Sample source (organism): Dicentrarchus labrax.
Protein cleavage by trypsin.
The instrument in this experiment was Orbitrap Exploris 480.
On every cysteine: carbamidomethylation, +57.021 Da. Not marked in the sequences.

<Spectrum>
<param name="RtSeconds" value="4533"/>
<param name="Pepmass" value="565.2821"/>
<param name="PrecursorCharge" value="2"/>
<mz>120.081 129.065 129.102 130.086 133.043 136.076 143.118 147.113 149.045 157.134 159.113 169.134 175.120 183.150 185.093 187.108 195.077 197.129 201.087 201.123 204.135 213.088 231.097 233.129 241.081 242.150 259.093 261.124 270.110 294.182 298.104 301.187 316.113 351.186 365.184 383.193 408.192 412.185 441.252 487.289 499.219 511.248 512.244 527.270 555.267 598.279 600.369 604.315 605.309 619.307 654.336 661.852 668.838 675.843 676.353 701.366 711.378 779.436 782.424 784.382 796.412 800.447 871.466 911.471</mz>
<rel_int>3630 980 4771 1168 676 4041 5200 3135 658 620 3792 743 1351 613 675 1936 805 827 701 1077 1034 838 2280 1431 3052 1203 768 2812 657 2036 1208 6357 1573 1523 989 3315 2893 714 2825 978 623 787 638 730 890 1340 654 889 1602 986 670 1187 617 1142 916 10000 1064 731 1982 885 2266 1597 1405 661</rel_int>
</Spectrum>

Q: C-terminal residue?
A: Residue: lysine (K).

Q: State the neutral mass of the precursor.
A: Taking the proton mass 1.00728 off the m/z and then multiplying by 2 gives 1128.550 Da.

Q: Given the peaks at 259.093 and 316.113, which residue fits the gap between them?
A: Gap: 57.020 | Match: glycine (G) | Residue mass: 57.021

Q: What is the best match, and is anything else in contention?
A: EEGIPYFFK, probability 99%

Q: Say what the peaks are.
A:
m/z 147.11: y(1)
m/z 294.18: y(2)
m/z 441.25: y(3)
m/z 604.32: y(4)
m/z 701.37: y(5)
m/z 351.19: y(5) 2+
m/z 871.47: y(7)
m/z 259.09: b(2)
m/z 316.11: b(3)
m/z 129.10: y(1)-H2O
m/z 130.09: y(1)-NH3
m/z 241.08: b(2)-H2O
m/z 298.10: b(3)-H2O
m/z 231.10: a(2)
m/z 408.19: internal PYF
m/z 120.08: immonium F
m/z 136.08: immonium Y

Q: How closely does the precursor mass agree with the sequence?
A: m/z calculated: 565.2819. Resulting error: +0.4 ppm.